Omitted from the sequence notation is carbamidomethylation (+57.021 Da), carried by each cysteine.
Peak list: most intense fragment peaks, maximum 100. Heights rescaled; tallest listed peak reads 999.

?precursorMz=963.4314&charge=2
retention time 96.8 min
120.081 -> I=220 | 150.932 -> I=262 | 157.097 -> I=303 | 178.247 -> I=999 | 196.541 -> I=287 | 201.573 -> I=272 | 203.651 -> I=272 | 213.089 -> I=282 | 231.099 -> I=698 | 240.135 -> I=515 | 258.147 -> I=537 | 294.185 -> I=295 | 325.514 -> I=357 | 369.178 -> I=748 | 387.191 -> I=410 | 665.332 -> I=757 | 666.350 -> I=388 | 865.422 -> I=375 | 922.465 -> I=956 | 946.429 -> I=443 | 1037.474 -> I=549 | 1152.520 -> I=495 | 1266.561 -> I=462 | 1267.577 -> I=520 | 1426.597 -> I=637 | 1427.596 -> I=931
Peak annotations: y(2) +FK (294.185), y(5) +DQQ (665.332), y(8) +GSI (922.465), y(9) +D (1037.474), y(10) +D (1152.520), y(11) +N (1266.561), y(12) +C (1426.597), b(2) +GV (157.097), b(3) +T (258.147), b(4) +E (387.191), b(3)-H2O (240.135), b(4)-H2O (369.178), internal-TE-H2O (213.089), internal-TE (231.099), immonium F (120.081), y(12) M+1 (1427.596)
First choice: GVTEICNDDGSIDQQFK
ID confidence: very strong, 99%
Mods: only the fixed ones
Formula: C79H124N22O32S
Error: +0.5 ppm
Bond coverage: 10 of 16
Taxon: Caenorhabditis elegans

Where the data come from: Sampled organism(s): Caenorhabditis elegans. Experimental condition: material: whole body; genotype: wild type; treatment: Pseudomonas lurida MYb11; time: 12 h post L4 (young adult); medium: peptone-free medium plates. Digestion enzyme: trypsin. How were the spectra acquired? On Orbitrap Fusion Lumos, using HCD.